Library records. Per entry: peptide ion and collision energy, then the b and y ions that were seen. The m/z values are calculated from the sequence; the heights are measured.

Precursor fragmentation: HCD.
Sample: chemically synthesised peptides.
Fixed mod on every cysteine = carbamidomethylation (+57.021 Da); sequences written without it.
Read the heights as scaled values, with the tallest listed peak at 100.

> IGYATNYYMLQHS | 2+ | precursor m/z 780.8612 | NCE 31
171.113 ... 23 [b2]
243.109 ... 100 [y2]
334.176 ... 76 [b3]
371.167 ... 34 [y3]
405.213 ... 14 [b4]
484.251 ... 50 [y4]
506.261 ... 4 [b5]
614.277 ... 2 [y10^2+]
615.292 ... 60 [y5]
620.304 ... 6 [b6]
778.355 ... 75 [y6]
783.367 ... 5 [b7]
941.419 ... 48 [y7]
1055.462 ... 40 [y8]
1077.471 ... 3 [b9]
1156.509 ... 57 [y9]
1227.546 ... 40 [y10]
1390.610 ... 3 [y11]
1447.631 ... 18 [y12]

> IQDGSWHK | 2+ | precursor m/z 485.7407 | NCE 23
147.113 ... 24 [y1]
242.150 ... 46 [b2]
284.172 ... 3 [y2]
357.177 ... 11 [b3]
429.199 ... 36 [y7^2+]
614.305 ... 11 [y5]
729.331 ... 100 [y6]
824.369 ... 11 [b7]
857.390 ... 17 [y7]

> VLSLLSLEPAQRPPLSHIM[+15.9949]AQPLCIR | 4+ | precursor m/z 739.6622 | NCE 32
175.119 ... 21 [y1]
213.160 ... 100 [b2]
288.203 ... 4 [y2]
300.192 ... 57 [b3]
413.276 ... 20 [b4]
448.234 ... 3 [y3]
526.360 ... 6 [b5]
559.296 ... 7 [y9^2+]
561.318 ... 2 [y4]
627.826 ... 9 [y10^2+]
658.370 ... 40 [y5]
671.342 ... 4 [y11^2+]
700.394 ... 3 [b19^3+]
701.043 ... 74 [y18^3+]
744.058 ... 29 [y19^3+]
781.752 ... 27 [y20^3+]
786.429 ... 9 [y6]
810.763 ... 100 [y21^3+]
824.937 ... 12 [y14^2+]
848.458 ... 63 [y22^3+]
857.466 ... 22 [y7]
886.152 ... 8 [y23^3+]
902.987 ... 4 [y15^2+]
915.163 ... 32 [y24^3+]
1002.535 ... 8 [y17^2+]
1004.502 ... 22 [y8]
1051.062 ... 82 [y18^2+]
1115.583 ... 22 [y19^2+]
1117.586 ... 9 [y9]
1172.125 ... 7 [y20^2+]
1215.641 ... 13 [y21^2+]

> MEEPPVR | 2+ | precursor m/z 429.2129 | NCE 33
175.119 ... 22 [y1]
234.650 ... 14 [y4^2+]
261.090 ... 28 [b2]
274.187 ... 4 [y2]
371.240 ... 14 [y3]
390.133 ... 5 [b3]
468.293 ... 100 [y4]
597.336 ... 28 [y5]
726.378 ... 23 [y6]

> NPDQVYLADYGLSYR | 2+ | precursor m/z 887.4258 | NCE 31
175.119 ... 6 [y1]
212.103 ... 14 [b2]
327.130 ... 10 [b3]
338.182 ... 3 [y2]
425.214 ... 7 [y3]
455.188 ... 25 [b4]
538.298 ... 3 [y4]
554.257 ... 14 [b5]
595.320 ... 9 [y5]
717.320 ... 5 [b6]
758.383 ... 50 [y6]
830.404 ... 3 [b7]
873.410 ... 23 [y7]
901.441 ... 1 [b8]
944.447 ... 50 [y8]
1016.468 ... 1 [b9]
1057.531 ... 47 [y9]
1220.595 ... 100 [y10]
1319.663 ... 37 [y11]
1447.722 ... 19 [y12]
1562.749 ... 10 [y13]
1659.801 ... 1 [y14]

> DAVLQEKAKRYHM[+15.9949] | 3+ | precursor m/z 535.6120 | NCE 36
166.053 ... 17 [y1]
187.071 ... 58 [b2]
286.140 ... 26 [b3]
303.112 ... 4 [y2]
375.689 ... 1 [y5^2+]
399.224 ... 2 [b4]
411.208 ... 2 [y6^2+]
466.175 ... 2 [y3]
475.255 ... 8 [y7^2+]
527.282 ... 1 [b5]
539.777 ... 14 [y8^2+]
570.330 ... 2 [b10^2+]
603.806 ... 35 [y9^2+]
622.277 ... 4 [y4]
660.348 ... 100 [y10^2+]
709.882 ... 41 [y11^2+]
720.391 ... 4 [b12^2+]
745.401 ... 2 [y12^2+]
750.372 ... 6 [y5]
821.409 ... 5 [y6]
949.504 ... 2 [y7]
1078.546 ... 2 [y8]
1206.605 ... 1 [y9]

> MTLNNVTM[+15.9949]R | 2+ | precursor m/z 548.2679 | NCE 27
175.119 ... 10 [y1]
233.095 ... 55 [b2]
322.154 ... 10 [y2]
346.180 ... 4 [b3]
375.682 ... 7 [y6^2+]
423.202 ... 65 [y3]
432.224 ... 36 [y7^2+]
460.222 ... 7 [b4]
482.748 ... 17 [y8^2+]
522.270 ... 31 [y4]
574.265 ... 5 [b5]
636.313 ... 47 [y5]
673.334 ... 7 [b6]
750.356 ... 100 [y6]
863.440 ... 71 [y7]
964.488 ... 31 [y8]

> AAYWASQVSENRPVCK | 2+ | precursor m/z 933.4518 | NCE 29
306.145 ... 35 [b3]
307.143 ... 20 [y2]
492.224 ... 25 [b4]
503.265 ... 23 [y4]
563.261 ... 27 [b5]
650.293 ... 13 [b6]
652.325 ... 22 [y11^2+]
659.366 ... 6 [y5]
687.843 ... 27 [y12^2+]
773.409 ... 27 [y6]
778.352 ... 10 [b7]
780.883 ... 50 [y13^2+]
862.415 ... 44 [y14^2+]
877.420 ... 17 [b8]
897.933 ... 9 [y15^2+]
902.451 ... 16 [y7]
989.483 ... 86 [y8]
1088.552 ... 68 [y9]
1216.610 ... 27 [y10]
1303.642 ... 100 [y11]
1363.639 ... 13 [b12]
1374.679 ... 81 [y12]
1559.760 ... 13 [b14]
1560.759 ... 21 [y13]

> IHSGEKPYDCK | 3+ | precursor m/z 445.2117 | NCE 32
147.113 ... 22 [y1]
251.150 ... 65 [b2]
307.143 ... 100 [y2]
338.182 ... 10 [b3]
341.647 ... 36 [y5^2+]
422.170 ... 17 [y3]
524.246 ... 8 [b5]
542.242 ... 41 [y9^2+]
585.234 ... 31 [y4]
594.261 ... 6 [b10^2+]
610.772 ... 10 [y10^2+]
682.286 ... 67 [y5]
810.381 ... 7 [y6]

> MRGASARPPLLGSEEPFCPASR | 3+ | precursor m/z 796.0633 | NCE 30
175.119 ... 32 [y1]
262.151 ... 7 [y2]
288.149 ... 21 [b2]
365.693 ... 29 [b7^2+]
417.700 ... 17 [y7^2+]
430.241 ... 25 [y4]
519.287 ... 12 [b10^2+]
590.271 ... 10 [y5]
647.856 ... 7 [b13^2+]
712.377 ... 34 [b14^2+]
776.899 ... 100 [b15^2+]
828.906 ... 24 [y15^2+]
834.393 ... 87 [y7]
898.959 ... 24 [b17^2+]
942.475 ... 8 [y17^2+]
963.435 ... 28 [y8]
978.975 ... 27 [b18^2+]
1050.021 ... 72 [y20^2+]
1092.478 ... 11 [y9]
1236.531 ... 28 [y11]

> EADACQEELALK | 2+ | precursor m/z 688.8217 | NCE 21
147.113 ... 73 [y1]
201.087 ... 23 [b2]
260.197 ... 64 [y2]
316.114 ... 24 [b3]
331.234 ... 64 [y3]
387.151 ... 25 [b4]
444.318 ... 14 [y4]
495.750 ... 44 [y8^2+]
531.268 ... 43 [y9^2+]
547.182 ... 23 [b5]
573.361 ... 26 [y5]
588.782 ... 65 [y10^2+]
624.300 ... 28 [y11^2+]
702.403 ... 66 [y6]
830.462 ... 82 [y7]
990.492 ... 100 [y8]
1061.530 ... 35 [y9]
1176.557 ... 47 [y10]

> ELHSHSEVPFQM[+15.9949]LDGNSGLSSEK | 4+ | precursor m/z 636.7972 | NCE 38
147.113 ... 41 [y1]
243.134 ... 5 [b2]
276.155 ... 11 [y2]
339.498 ... 9 [b9^3+]
363.187 ... 36 [y3]
380.193 ... 4 [b3]
431.207 ... 7 [b11^3+]
450.219 ... 80 [y4]
460.217 ... 35 [b8^2+]
508.743 ... 100 [b9^2+]
563.304 ... 23 [y5]
582.278 ... 47 [b10^2+]
620.325 ... 54 [y6]
646.307 ... 63 [b11^2+]
691.316 ... 15 [b6]
691.317 ... 15 [y13^2+]
707.357 ... 34 [y7]
719.825 ... 13 [b12^2+]
776.367 ... 16 [b13^2+]
820.358 ... 8 [b7]
821.400 ... 14 [y8]
862.391 ... 9 [b15^2+]
878.421 ... 37 [y9]
919.412 ... 61 [b16^2+]
919.427 ... 61 [b8]
993.448 ... 31 [y10]
1106.532 ... 6 [y11]
1163.548 ... 17 [b10]
1291.607 ... 5 [b11]

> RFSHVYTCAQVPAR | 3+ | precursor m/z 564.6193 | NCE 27
175.119 ... 17 [y1]
264.638 ... 37 [b4^2+]
314.172 ... 58 [b5^2+]
343.209 ... 60 [y3]
395.703 ... 54 [b6^2+]
401.205 ... 8 [y7^2+]
442.277 ... 32 [y4]
446.227 ... 24 [b7^2+]
451.729 ... 8 [y8^2+]
526.243 ... 23 [b8^2+]
528.268 ... 100 [b4]
533.261 ... 7 [y9^2+]
561.761 ... 24 [b9^2+]
570.336 ... 45 [y5]
625.790 ... 29 [b10^2+]
627.336 ... 63 [b5]
641.373 ... 61 [y6]
675.325 ... 11 [b11^2+]
790.399 ... 18 [b6]
801.404 ... 69 [y7]
891.447 ... 10 [b7]
902.451 ... 72 [y8]
1065.515 ... 49 [y9]